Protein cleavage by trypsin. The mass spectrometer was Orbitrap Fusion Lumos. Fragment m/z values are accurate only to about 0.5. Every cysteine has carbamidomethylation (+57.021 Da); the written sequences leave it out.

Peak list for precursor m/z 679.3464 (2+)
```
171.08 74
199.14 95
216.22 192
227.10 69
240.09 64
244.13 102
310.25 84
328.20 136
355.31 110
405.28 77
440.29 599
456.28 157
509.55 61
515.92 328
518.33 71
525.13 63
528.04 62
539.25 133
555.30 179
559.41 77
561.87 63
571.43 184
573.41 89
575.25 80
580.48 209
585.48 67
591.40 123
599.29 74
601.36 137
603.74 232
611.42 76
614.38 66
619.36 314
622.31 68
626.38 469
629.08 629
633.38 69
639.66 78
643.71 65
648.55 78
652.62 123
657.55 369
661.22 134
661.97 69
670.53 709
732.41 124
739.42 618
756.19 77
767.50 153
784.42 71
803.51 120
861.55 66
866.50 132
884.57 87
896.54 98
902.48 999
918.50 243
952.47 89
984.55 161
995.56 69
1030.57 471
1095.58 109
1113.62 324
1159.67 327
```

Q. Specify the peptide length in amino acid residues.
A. 12 amino acid residues.

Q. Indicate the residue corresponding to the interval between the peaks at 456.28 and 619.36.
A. The interval measures 163.08 and matches tyrosine (Y), residue mass 163.06.

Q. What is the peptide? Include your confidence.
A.
1. TPEKYIADHGAR, confident, 99%

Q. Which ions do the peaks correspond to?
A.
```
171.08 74 a2
199.14 95 b2
216.22 192 none
227.10 69 none
240.09 64 none
244.13 102 none
310.25 84 b3-H2O
328.20 136 b3
355.31 110 none
405.28 77 none
440.29 599 y4
456.28 157 b4
509.55 61 none
515.92 328 y9(2+)
518.33 71 none
525.13 63 none
528.04 62 none
539.25 133 none
555.30 179 y5
559.41 77 none
561.87 63 none
571.43 184 y10-H2O(2+)
573.41 89 none
575.25 80 none
580.48 209 y10(2+)
585.48 67 none
591.40 123 a5
599.29 74 none
601.36 137 b5-H2O
603.74 232 none
611.42 76 none
614.38 66 none
619.36 314 b5
622.31 68 none
626.38 469 y6
629.08 629 y11(2+)
633.38 69 none
639.66 78 none
643.71 65 none
648.55 78 none
652.62 123 none
657.55 369 none
661.22 134 none
661.97 69 none
670.53 709 p-H2O(2+)
732.41 124 b6
739.42 618 y7
756.19 77 none
767.50 153 none
784.42 71 none
803.51 120 b7
861.55 66 none
866.50 132 none
884.57 87 y8-H2O
896.54 98 none
902.48 999 y8
918.50 243 b8
952.47 89 none
984.55 161 none
995.56 69 none
1030.57 471 y9
1095.58 109 b10-NH3
1113.62 324 none
1159.67 327 y10
```

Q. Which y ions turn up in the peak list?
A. y4, y5, y6, y7, y8, y9, y10 and y11.

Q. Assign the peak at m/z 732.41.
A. For m/z 732.41, the assignment is b6: the first 6 residues (TPEKYI), charge 1+.

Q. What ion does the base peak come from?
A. The ion observed at m/z 902.48 is y8. It represents the last 8 residues (YIADHGAR), charge 1+.